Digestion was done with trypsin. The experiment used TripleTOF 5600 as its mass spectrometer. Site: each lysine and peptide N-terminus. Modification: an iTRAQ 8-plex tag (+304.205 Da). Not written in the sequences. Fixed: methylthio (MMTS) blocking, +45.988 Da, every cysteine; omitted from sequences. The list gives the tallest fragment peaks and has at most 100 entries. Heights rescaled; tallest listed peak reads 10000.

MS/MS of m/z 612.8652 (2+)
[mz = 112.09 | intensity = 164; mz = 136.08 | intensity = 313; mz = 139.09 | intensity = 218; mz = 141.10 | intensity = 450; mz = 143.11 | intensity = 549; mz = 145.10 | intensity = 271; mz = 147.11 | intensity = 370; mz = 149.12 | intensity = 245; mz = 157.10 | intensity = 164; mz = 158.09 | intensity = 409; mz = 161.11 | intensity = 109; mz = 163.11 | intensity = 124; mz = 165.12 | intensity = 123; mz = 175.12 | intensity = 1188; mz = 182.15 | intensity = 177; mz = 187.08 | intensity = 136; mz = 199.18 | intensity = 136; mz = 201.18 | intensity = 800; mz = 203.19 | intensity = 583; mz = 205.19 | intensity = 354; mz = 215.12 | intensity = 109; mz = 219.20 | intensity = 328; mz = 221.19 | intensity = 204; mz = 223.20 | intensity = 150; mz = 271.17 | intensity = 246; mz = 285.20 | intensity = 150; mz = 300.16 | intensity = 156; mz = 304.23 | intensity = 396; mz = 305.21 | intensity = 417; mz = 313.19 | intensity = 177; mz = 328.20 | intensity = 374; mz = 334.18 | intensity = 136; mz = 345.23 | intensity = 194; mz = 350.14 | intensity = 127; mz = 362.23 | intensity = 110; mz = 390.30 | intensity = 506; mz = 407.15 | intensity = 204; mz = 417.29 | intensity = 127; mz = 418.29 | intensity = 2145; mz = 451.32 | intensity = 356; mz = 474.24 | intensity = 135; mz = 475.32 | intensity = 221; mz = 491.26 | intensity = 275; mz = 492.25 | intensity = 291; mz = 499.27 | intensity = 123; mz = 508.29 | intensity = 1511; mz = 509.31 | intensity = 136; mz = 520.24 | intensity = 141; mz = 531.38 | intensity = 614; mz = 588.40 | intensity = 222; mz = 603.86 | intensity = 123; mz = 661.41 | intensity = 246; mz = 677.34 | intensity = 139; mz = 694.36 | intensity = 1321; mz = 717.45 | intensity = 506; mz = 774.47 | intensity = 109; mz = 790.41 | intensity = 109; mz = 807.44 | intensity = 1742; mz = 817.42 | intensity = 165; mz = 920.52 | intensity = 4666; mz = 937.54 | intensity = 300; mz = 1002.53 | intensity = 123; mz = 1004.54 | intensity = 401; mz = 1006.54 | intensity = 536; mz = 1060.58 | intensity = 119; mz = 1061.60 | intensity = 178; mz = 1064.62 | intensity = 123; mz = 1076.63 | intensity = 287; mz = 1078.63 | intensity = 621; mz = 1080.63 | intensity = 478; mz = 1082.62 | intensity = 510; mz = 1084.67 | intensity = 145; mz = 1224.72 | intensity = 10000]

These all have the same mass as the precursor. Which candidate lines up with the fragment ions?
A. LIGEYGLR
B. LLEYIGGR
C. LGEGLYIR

Pick A, LIGEYGLR. The number of matched b and y ions is 10 for A, 5 for B and 6 for C.

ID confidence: 0.99
Annotation:
  112.09 immonium R-NH3
  136.08 immonium Y
  158.09 y1-NH3
  175.12 y1
  271.17 y2-NH3
  328.20 y3-NH3
  334.18 internal YGL
  345.23 y3
  350.14 internal GEY
  390.30 a1
  407.15 internal GEYG
  418.29 b1
  491.26 y4-NH3
  508.29 y4
  531.38 b2
  588.40 b3
  603.86 precursor-H2O++
  677.34 y6-NH3
  694.36 y6
  717.45 b4
  790.41 y7-NH3
  807.44 y7
  937.54 b6
  1224.72 precursor